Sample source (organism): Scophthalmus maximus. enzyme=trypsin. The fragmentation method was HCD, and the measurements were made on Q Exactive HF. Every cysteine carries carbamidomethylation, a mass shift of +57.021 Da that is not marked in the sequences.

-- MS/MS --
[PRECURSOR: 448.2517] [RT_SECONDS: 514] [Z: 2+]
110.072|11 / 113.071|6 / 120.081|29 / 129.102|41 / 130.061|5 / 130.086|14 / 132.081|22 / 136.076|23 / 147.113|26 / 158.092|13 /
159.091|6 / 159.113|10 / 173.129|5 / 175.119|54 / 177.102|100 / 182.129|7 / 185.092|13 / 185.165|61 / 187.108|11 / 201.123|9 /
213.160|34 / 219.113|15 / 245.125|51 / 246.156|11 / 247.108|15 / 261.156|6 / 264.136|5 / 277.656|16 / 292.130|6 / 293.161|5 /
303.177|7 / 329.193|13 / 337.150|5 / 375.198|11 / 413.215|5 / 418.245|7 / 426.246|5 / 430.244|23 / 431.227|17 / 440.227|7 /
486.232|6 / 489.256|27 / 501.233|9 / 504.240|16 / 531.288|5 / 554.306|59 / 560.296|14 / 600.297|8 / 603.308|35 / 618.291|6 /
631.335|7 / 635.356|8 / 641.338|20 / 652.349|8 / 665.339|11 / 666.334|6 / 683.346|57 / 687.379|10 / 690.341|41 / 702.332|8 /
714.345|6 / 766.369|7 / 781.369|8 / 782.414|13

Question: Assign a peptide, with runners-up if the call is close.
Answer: LVEPQGPR [98%]

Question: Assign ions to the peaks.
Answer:
- y1-NH3, 158.092
- y1, 175.119
- a2, 185.165
- b2, 213.160
- y5++, 277.656
- y3, 329.193
- y4-NH3, 440.227
- y5, 554.306
- y6-H2O, 665.339
- y6, 683.346
- y7, 782.414

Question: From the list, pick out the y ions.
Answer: y1, y3, y5, y6 and y7.

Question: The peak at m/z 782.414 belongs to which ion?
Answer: Peak at m/z 782.414, assigned y7: the last 7 residues (VEPQGPR), charge 1+.